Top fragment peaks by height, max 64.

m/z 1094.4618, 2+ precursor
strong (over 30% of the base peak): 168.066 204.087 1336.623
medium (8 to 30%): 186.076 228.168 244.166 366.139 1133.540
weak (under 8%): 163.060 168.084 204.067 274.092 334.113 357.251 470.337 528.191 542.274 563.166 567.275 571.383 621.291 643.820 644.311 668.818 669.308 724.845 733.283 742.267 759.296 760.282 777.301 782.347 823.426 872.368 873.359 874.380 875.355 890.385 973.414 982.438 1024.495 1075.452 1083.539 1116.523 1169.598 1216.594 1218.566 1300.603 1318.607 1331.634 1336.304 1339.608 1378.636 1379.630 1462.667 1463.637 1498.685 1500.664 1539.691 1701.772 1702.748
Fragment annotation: 244.166 = y2 +PK, 357.251 = y3 +L, 470.337 = y4 +I, 571.383 = y5 +T, 563.166 = b5, 777.301 = b7 +TI, 890.385 = b8 +L, 759.296 = b7-H2O, 760.282 = b7-NH3, 872.368 = b8-H2O, 873.359 = b8-NH3, 168.066 = oxonium HexNAc-2H2O, 186.076 = oxonium HexNAc-H2O, 204.087 = oxonium HexNAc, 366.139 = oxonium HexHexNAc, 528.191 = oxonium Hex2HexNAc, 567.275 = Y0^2, 668.818 = Y1^2, 1133.540 = Y0, 1336.623 = Y1, 1539.691 = Y2, 1701.772 = Y3
Putative IDs:
- AGC[+57.0215]N[+1054.3700]C[+57.0215]TILPK - 0.90
PTMs: carbamidomethylation on C3, an N-glycan of composition HexNAc2Hex4 on N4 and carbamidomethylation on C5; Formula: C86H146N16O45S2; Monoisotopic mass: 2186.9069 Da; Precursor mass error: +1.0 ppm; Bond coverage: 4 of 9; From protein: Metalloproteinase inhibitor 2 (A0A3Q2H3B8); Position in protein: 137-146; Species: Equus caballus; Observed mass: 2186.909 Da

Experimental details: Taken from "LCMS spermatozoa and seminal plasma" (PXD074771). Sample origin: Equus caballus. The sample: material: spermatozoa (semen pellet). The peptides come from proteins digested with trypsin. The fragmentation method was HCD, and the measurements were made on Q Exactive HF.